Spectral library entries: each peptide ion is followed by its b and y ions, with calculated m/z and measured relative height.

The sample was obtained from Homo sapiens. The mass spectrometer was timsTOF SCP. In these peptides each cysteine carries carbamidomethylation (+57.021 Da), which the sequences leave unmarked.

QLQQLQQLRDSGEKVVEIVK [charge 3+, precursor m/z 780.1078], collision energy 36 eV
242.1499	100	b_2
246.1812	27	y_2
359.2653	30	y_3
370.2085	81	b_3
407.7735	44	y_7^2
472.2948	51	y_8^2
488.3079	28	y_4
498.2671	38	b_4
544.3215	59	y_10^2
568.8304	24	b_9^2
587.3763	48	y_5
611.3511	30	b_5
626.3439	32	b_10^2
669.8599	34	b_11^2
679.8856	39	y_12^2
686.4447	31	y_6
698.3706	65	b_12^2
736.4276	30	y_13^2
739.4097	11	b_6
800.4568	33	y_14^2
814.5397	20	y_7
826.9394	31	b_14^2
864.4861	31	y_15^2
876.4736	20	b_15^2
921.0282	26	y_16^2
985.0575	60	y_17^2
990.5291	19	b_17^2
1000.6037	22	y_9
1049.0868	47	y_18^2
1105.6288	20	y_19^2

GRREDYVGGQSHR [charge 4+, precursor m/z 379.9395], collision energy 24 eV
250.1404	54	b_4^2
307.6539	100	b_5^2
312.1779	49	y_2
321.1593	35	y_6^2
389.1855	27	b_6^2
399.2099	33	y_3
438.7198	55	b_7^2
467.2305	31	b_8^2
495.7412	35	b_9^2
527.2685	26	y_4
584.2899	32	y_5
614.3005	17	b_5
641.3114	23	y_6
740.3798	21	y_7

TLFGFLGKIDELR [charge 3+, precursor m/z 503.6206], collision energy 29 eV
215.1390	12	b_2
288.2030	20	y_2
387.2294	65	y_6^2
415.7402	42	y_7^2
417.2456	67	y_3
472.2822	15	y_8^2
532.2725	100	y_4
545.8164	27	y_9^2
566.2973	34	b_5
574.3271	36	y_10^2
645.3566	30	y_5
647.8613	55	y_11^2
736.4028	28	b_7
773.4516	17	y_6
830.4730	33	y_7
943.5571	13	y_8
1147.6470	27	y_10

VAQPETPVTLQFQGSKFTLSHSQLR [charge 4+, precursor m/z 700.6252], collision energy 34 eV
252.1505	89	y_4^2
299.1714	80	b_3
320.6799	85	y_5^2
396.2242	62	b_4
416.2616	78	y_3
471.2618	87	y_8^2
503.2936	53	y_4
525.2667	10	b_5
608.8435	100	y_10^2
626.3144	37	b_6
640.3525	64	y_5
652.3595	44	y_11^2
680.8702	39	y_12^2
723.3672	85	b_7
727.3846	94	y_6
818.4337	25	y_14^2
840.4686	10	y_7
882.4630	61	y_15^2
941.5163	77	y_8
989.5289	64	y_17^2
1087.5895	69	y_19^2
1088.5847	44	y_9

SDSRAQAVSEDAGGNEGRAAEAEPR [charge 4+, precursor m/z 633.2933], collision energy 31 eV
272.1717	71	y_2
358.6697	46	b_7^2
451.7200	47	b_9^2
478.7491	41	y_9^2
517.2365	19	b_5
543.2703	37	y_10^2
601.2940	35	y_5
628.8026	66	y_12^2
645.2951	45	b_6
657.3133	14	y_13^2
672.3311	14	y_6
692.8318	35	y_14^2
716.3322	90	b_7
743.3682	5	y_7
750.3453	100	y_15^2
814.8666	24	y_16^2
815.4006	36	b_8
858.3826	48	y_17^2
902.4326	19	b_9
907.9168	30	y_18^2
1042.9833	4	y_21^2

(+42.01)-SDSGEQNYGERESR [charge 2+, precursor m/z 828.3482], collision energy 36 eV
245.0768	21	b_2
262.1510	100	y_2
332.1088	45	b_3
389.1303	37	b_4
391.1936	19	y_3
518.1729	37	b_5
547.2947	26	y_4
646.2314	17	b_6
676.3373	28	y_5
733.3588	22	y_6
760.2744	27	b_7
896.4221	11	y_7
923.3377	10	b_8
980.3592	19	b_9
1010.4650	5	y_8
1109.4017	5	b_10
1138.5236	9	y_9
1265.5029	16	b_11
1394.5455	17	b_12

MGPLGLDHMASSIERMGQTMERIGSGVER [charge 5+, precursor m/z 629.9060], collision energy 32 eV
286.1220	100	b_3
403.2299	28	y_3
460.2514	21	y_4
501.7700	42	y_9^2
512.2411	44	b_10^2
547.2834	23	y_5
599.2732	36	b_12^2
604.3049	86	y_6
617.8141	35	y_11^2
655.8152	67	b_13^2
684.3385	14	b_7
717.3890	36	y_7
775.8743	30	y_14^2
821.3975	32	b_8
892.4180	10	b_17^2
918.4462	36	y_16^2

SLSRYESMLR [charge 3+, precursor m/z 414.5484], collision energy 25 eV
288.2030	26	y_2
419.2435	24	y_3
444.2565	51	b_4
506.2755	33	y_4
521.2609	100	y_8^2
577.8030	87	y_9^2
635.3181	17	y_5
798.3815	34	y_6

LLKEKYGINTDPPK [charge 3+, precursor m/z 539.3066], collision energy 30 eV
244.1656	48	y_2
341.2183	100	y_3
355.2704	10	b_3
473.2920	17	b_8^2
502.7560	31	y_9^2
530.3135	18	b_9^2
557.2930	17	y_5
631.3248	32	y_11^2
638.3508	24	b_11^2
671.3359	23	y_6
686.8772	31	b_12^2
695.3723	30	y_12^2
751.9143	28	y_13^2
775.4713	23	b_6
784.4199	24	y_7
832.4927	29	b_7
841.4414	32	y_8
945.5768	23	b_8
1004.5048	19	y_9